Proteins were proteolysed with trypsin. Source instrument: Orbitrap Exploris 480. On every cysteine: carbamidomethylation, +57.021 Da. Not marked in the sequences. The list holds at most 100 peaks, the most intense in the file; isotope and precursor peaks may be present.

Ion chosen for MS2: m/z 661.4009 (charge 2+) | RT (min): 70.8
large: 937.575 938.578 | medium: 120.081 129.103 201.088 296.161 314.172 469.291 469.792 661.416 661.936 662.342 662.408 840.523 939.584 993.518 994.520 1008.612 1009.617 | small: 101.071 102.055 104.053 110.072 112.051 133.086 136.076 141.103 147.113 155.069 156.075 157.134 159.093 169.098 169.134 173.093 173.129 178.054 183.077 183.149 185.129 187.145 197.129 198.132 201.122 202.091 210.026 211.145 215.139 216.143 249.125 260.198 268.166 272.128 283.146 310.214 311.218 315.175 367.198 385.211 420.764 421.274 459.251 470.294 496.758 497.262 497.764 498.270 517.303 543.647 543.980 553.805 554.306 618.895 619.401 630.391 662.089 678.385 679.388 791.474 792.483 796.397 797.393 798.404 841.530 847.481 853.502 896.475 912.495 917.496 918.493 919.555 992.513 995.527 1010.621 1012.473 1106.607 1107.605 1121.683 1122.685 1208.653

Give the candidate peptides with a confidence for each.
{"EAIAPPLLQELK": "confident, 99%"}

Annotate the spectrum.
mz,ion
937.575,y8
938.578,y8 isotope
469.291,y8^2
201.088,b2
469.792,y8^2 isotope
314.172,b3
1008.612,y9
296.161,b3-18
1009.617,y9 isotope
840.523,y7
129.103,y1-18
939.584,y8 2nd isotope
173.093,a2
841.530,y7 isotope
102.055,a1
183.077,b2-18
385.211,b4
470.294,y8^2 2nd isotope
678.385,PPLLQE internal
147.113,y1
315.175,b3 isotope
367.198,b4-18
183.149,PL-28 internal
185.129,AI internal
1010.621,y9 2nd isotope
169.098,AP internal
101.071,Imm-Q
141.103,AP-28 internal
420.764,y7^2
157.134,AI-28 internal
679.388,PPLLQE internal isotope
919.555,y8-18
517.303,y4
202.091,b2 isotope
260.198,y2
211.145,PL internal

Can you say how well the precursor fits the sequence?
Against the calculated m/z of 661.3899, the error is +16.6 ppm.